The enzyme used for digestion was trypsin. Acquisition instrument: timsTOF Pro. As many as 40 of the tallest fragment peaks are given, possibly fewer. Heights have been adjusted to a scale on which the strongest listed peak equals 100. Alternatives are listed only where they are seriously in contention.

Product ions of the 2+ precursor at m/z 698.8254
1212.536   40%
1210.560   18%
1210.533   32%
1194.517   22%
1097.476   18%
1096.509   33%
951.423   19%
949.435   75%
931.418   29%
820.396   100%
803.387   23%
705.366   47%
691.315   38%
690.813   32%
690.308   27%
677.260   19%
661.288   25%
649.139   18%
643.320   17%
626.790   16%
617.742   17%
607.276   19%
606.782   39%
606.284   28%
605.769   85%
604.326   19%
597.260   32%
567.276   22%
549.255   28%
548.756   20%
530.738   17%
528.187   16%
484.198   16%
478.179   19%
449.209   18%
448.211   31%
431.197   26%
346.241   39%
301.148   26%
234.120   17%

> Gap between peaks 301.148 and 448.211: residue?
Measured gap 147.063 versus residue mass 147.068: a match to phenylalanine (F).

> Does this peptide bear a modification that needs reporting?
No, none.

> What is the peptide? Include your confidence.
SVNFEDTEEAKK - 0.99

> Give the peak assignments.
* 301.148 = b3+
* 346.241 = y3+
* 448.211 = b4+
* 548.756 = y9++
* 597.260 = y10-NH3++
* 604.326 = y5+
* 605.769 = y10++
* 690.308 = prec-NH3++
* 690.813 = prec-NH3++ iso1
* 691.315 = prec-NH3++ iso2
* 705.366 = y6+
* 820.396 = y7+
* 931.418 = y8-H2O+
* 949.435 = y8+
* 1096.509 = y9+
* 1210.560 = y10+

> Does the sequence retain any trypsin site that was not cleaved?
Yes; the enzyme missed 1, after K11.

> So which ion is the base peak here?
You are looking at y7+ at m/z 820.396, which corresponds to the last 7 residues (DTEEAKK), charge 1+.

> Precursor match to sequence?
The theoretical m/z is 698.8332, which gives an error of -11.1 ppm.